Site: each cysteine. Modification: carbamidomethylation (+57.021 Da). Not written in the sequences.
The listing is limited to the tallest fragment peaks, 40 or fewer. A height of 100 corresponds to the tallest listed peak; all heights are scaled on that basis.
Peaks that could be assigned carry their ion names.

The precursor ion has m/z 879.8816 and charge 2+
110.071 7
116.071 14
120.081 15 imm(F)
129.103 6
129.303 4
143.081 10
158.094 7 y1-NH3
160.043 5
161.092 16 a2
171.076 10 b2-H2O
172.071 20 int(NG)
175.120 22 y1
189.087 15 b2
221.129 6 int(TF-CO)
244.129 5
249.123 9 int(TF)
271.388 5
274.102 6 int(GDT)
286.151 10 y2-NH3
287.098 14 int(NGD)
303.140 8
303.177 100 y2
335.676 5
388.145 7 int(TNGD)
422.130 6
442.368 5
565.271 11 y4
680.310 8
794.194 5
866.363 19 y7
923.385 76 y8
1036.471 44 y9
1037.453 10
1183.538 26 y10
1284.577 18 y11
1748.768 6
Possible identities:
1) STNGDTFLGGEDFDQR: 99%
Modifications: none; Chemical formula: C73H107N21O30; Monoisotopic mass: 1757.7493 Da; Precursor mass error: -0.4 ppm; Intensity explained: 80%; Bonds covered: 9 of 15; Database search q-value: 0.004; Taxon: Cupriavidus necator; Precursor neutral mass: 1757.749 Da; Cleavage: one end was not made by the enzyme; Residues the ladder does not order: S1-T2, N3-D5, G10-D12, F13-D14

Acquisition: Organism(s): Cupriavidus necator H16. Sample details: strain: Re2058/pCB113 (derived from H16); material: promoter pull-down eluate from crude protein extract; medium: mineral salts medium with canola oil and urea; treatment: promoter DNA pull-down. Enzymatic digestion was performed using trypsin. The peptides were measured on Q Exactive HF. The peak lists were processed by MaxQuant, which moves fragments of known charge to their 1+ m/z.